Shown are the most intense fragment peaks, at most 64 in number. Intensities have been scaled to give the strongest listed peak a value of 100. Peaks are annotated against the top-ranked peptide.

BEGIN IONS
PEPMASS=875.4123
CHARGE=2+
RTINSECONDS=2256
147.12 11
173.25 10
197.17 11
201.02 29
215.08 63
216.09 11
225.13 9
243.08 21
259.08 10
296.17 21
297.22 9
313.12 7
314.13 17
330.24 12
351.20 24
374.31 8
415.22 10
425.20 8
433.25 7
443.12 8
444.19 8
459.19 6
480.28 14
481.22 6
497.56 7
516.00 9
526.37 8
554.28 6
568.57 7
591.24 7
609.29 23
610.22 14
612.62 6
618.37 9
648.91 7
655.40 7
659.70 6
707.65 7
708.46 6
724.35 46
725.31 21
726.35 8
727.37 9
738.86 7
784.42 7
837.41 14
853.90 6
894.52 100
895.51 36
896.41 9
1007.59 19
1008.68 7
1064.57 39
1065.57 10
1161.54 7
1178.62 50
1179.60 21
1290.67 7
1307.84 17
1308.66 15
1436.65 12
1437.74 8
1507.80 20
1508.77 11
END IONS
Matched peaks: 894.52 -> y8, 215.08 -> a2, 1178.62 -> y11, 724.35 -> y6, 1064.57 -> y10, 895.51 -> y8 isotope, 351.20 -> y3, 609.29 -> y5, 296.17 -> b3-H2O, 243.08 -> b2, 1179.60 -> y11 isotope, 1507.80 -> y14, 1007.59 -> y9, 314.13 -> b3, 1307.84 -> y12, 1308.66 -> y12 isotope, 480.28 -> y4, 837.41 -> y7, 1436.65 -> y13, 147.12 -> y1, 1508.77 -> y14 isotope, 1065.57 -> y10 isotope, 415.22 -> a4, 225.13 -> b2-H2O, 443.12 -> b4, 425.20 -> b4-H2O, 1437.74 -> y13 isotope, 591.24 -> y5-H2O, 1161.54 -> y11-NH3, 1290.67 -> y12-NH3, 481.22 -> y4 isotope, 554.28 -> b5-H2O
Sequence: EIAEENGLGIDEEGFK (confidence 99%)
Mods: none | Chemical formula: C75H116N18O30 | Calculated monoisotopic mass: 1748.8105 Da | Intensity explained: 70% | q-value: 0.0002 | Protein's organism: Ruminiclostridium cellulolyticum | Observed mass: 1748.810 Da | Residues the ladder does not order: E1-I2, G14-F15

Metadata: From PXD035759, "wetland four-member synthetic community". Proteins were digested with trypsin. Fragmentation was carried out by HCD, with LTQ Orbitrap Elite as the instrument. Expect fragment mass errors of up to 0.5 m/z.